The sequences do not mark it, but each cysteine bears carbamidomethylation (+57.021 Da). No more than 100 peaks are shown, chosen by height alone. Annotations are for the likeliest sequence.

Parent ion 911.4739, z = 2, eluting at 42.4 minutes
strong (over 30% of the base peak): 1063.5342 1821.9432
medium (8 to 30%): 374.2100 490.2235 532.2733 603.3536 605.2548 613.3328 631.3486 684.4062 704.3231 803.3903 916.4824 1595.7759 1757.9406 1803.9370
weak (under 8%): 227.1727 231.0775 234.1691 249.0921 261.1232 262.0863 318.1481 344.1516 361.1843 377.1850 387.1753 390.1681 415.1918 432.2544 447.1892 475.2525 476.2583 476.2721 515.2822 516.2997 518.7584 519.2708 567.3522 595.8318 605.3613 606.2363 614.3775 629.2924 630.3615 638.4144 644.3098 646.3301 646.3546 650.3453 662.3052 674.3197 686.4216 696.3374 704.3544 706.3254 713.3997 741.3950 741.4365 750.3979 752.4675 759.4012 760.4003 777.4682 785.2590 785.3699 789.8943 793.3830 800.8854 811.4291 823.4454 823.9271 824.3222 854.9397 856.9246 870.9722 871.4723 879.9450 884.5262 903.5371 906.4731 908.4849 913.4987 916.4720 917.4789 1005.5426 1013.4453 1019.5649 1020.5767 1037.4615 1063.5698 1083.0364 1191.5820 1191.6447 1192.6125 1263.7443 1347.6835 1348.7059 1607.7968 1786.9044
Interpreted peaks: 361.1843 is y3, 490.2235 is y4, 605.2548 is y5, 704.3231 is y6, 803.3903 is y7, 916.4720 is y8, 1063.5342 is y9, 1191.5820 is y10, 1347.6835 is y12, 1595.7759 is y14, 854.9397 is y15++, 227.1727 is b2, 374.2100 is b3, 475.2525 is b4, 532.2733 is b5, 631.3486 is b6, 759.4012 is b7, 906.4731 is b8, 1019.5649 is b9, 344.1516 is y3-NH3, 785.3699 is y7-H2O, 567.3522 is b6-CH4SO, 613.3328 is b6-H2O, 741.3950 is b7-H2O, 603.3536 is a6, 1821.9432 is prec, 476.2583 is b4 isotope, 760.4003 is b7 isotope, 1020.5767 is b9 isotope
Likeliest peptide: LLM(ox)TGVQFLVVDEADR
Confidence in the match: 99%
Mass error: -0.5 ppm; Explained intensity: 59%; Bond coverage: 13 of 15; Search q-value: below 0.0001; Organism: Caulobacter vibrioides

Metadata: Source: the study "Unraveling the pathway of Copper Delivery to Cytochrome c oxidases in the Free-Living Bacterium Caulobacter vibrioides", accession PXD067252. Taxonomy: Caulobacter vibrioides NA1000. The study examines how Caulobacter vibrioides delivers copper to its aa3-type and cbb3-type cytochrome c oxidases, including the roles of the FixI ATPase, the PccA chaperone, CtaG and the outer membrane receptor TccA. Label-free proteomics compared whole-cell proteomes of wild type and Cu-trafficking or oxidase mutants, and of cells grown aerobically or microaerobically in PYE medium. Recorded for this sample: strain: NA1000; material: whole cells. The protease used was trypsin. What were the spectra measured on? timsTOF Pro.